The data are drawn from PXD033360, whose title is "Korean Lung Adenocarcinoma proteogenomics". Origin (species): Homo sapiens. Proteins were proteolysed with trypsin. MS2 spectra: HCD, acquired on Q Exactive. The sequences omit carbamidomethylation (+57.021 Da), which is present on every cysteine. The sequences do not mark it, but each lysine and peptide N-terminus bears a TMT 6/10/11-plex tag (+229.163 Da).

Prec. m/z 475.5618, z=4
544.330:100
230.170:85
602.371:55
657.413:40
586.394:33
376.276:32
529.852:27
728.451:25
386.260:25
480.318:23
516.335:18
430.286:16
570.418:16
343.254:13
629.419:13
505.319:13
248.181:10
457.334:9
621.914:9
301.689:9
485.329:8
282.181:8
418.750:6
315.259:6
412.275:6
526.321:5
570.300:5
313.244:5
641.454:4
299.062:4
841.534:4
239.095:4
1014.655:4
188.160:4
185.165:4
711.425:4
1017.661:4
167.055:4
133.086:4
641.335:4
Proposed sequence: LSNLALVKPEK (very high, 99%)
Modified residues: only the fixed ones; Molecular formula: C79[13C]12H158N17[15N]3O22; Calculated mass: 1898.2173 Da; Precursor error: +0.4 ppm; Matched intensity: 85%; Backbone bonds with an ion: 10 of 10; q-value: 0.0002; From protein: Programmed cell death protein 5 (PDCD5, O14737); Location: 56-66; Species: Homo sapiens; Measured neutral mass: 1898.218 Da
Explained peaks:
544.330:100 b3
230.170:85 tag ion
602.371:55 y3
657.413:40 b4
586.394:33 y6²⁺
376.276:32 y1
529.852:27 y5²⁺
728.451:25 b5
386.260:25 unassigned
480.318:23 y4²⁺
516.335:18 a3
430.286:16 b2
570.418:16 internal-LVK
343.254:13 b1
629.419:13 a4
505.319:13 y2
248.181:10 unassigned
457.334:9 internal-VK
621.914:9 y7²⁺
301.689:9 y3²⁺
485.329:8 unassigned
282.181:8 unassigned
418.750:6 unassigned
315.259:6 a1
412.275:6 b2-H2O
526.321:5 b3-H2O
570.300:5 unassigned
313.244:5 unassigned
641.454:4 internal-ALVK
299.062:4 unassigned
841.534:4 b6
239.095:4 unassigned
1014.655:4 unassigned
188.160:4 unassigned
185.165:4 unassigned
711.425:4 b5-NH3
1017.661:4 unassigned
167.055:4 unassigned
133.086:4 unassigned
641.335:4 unassigned